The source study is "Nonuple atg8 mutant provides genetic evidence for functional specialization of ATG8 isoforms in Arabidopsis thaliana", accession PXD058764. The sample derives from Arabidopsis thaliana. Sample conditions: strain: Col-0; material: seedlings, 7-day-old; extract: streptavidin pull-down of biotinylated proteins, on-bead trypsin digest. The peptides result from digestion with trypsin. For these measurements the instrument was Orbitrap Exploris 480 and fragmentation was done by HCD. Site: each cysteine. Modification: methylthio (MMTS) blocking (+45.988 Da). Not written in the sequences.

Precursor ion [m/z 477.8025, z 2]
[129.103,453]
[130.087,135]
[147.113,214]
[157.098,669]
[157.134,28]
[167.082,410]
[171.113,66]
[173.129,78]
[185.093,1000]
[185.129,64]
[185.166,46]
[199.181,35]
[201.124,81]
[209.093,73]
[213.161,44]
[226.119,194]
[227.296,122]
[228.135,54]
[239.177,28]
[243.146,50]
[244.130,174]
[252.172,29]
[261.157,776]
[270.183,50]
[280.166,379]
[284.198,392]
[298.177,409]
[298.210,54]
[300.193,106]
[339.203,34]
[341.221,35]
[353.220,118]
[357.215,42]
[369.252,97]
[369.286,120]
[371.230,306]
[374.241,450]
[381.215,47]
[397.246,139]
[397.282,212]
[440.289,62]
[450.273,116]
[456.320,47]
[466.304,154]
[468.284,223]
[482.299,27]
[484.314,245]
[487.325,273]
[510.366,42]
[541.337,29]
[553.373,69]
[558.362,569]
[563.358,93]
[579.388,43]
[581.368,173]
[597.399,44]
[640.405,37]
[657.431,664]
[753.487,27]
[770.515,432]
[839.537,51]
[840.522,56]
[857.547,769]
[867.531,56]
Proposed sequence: PSIVALINK [99%]
Modifications: none
Molecular formula: C44H79N11O12
Mass error: -0.5 ppm
Intensity explained: 88%
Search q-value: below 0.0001
Protein's organism: Arabidopsis thaliana
Neutral mass: 953.590 Da
Stretches of unproven order: none
Peak annotations:
147.113 → y1
261.157 → y2
374.241 → y3
487.325 → y4
558.362 → y5
657.431 → y6
770.515 → y7
857.547 → y8
185.093 → b2
298.177 → b3
397.246 → b4
468.284 → b5
581.368 → b6
129.103 → y1-H2O
130.087 → y1-NH3
243.146 → y2-H2O
244.130 → y2-NH3
357.215 → y3-NH3
541.337 → y5-NH3
640.405 → y6-NH3
753.487 → y7-NH3
839.537 → y8-H2O
840.522 → y8-NH3
167.082 → b2-H2O
280.166 → b3-H2O
450.273 → b5-H2O
563.358 → b6-H2O
157.098 → a2
270.183 → a3
369.252 → a4
440.289 → a5
553.373 → a6
157.134 → int. AL-CO
171.113 → int. VA
173.129 → int. SI-CO
185.129 → int. AL
185.166 → int. IV-CO
201.124 → int. SI
213.161 → int. IV
228.135 → int. IN
284.198 → int. IVA
300.193 → int. SIV
341.221 → int. LIN
371.230 → int. SIVA
397.282 → int. IVAL